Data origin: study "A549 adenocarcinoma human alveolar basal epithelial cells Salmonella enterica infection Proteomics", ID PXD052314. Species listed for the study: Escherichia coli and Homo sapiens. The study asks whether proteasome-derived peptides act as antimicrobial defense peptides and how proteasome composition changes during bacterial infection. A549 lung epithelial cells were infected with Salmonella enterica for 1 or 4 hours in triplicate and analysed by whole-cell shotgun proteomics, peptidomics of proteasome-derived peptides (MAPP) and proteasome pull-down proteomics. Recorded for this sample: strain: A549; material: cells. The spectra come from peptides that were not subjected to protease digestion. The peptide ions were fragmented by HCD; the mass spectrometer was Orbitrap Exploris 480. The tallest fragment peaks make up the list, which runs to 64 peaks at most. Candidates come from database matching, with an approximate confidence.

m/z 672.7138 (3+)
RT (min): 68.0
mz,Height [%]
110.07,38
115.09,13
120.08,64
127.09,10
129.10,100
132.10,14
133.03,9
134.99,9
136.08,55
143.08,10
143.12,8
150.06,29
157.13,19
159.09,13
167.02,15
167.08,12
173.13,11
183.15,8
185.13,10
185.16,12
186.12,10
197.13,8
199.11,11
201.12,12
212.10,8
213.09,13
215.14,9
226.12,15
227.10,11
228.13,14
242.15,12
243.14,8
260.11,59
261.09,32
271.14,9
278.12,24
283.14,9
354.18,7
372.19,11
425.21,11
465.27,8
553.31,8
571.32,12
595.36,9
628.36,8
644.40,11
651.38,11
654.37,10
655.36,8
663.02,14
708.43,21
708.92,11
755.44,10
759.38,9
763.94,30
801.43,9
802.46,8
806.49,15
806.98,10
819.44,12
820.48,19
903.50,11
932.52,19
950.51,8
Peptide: AAQTKATFLKLAGPQLVQM (confidence 0.99)
PTMs: none; Precursor mass error: -2.1 ppm; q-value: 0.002; Source protein: 26S proteasome regulatory subunit 6A (PSMC3, P17980); Location: 241-259; Observed mass: 2015.120 Da
Explained peaks: 150.06 y1, 278.12 y2, 143.08 b2, 271.14 b3, 372.19 b4, 571.32 b6, 819.44 b8, 932.52 b9, 651.38 b13²⁺, 763.94 b15²⁺, 820.48 b16²⁺, 260.11 y2-H2O, 261.09 y2-NH3, 354.18 b4-H2O, 553.31 b6-H2O, 801.43 b8-H2O, 115.09 a2, 226.12 int(AGP), 242.15 int(LAG), 283.14 int(GPQ), 120.08 imm(F)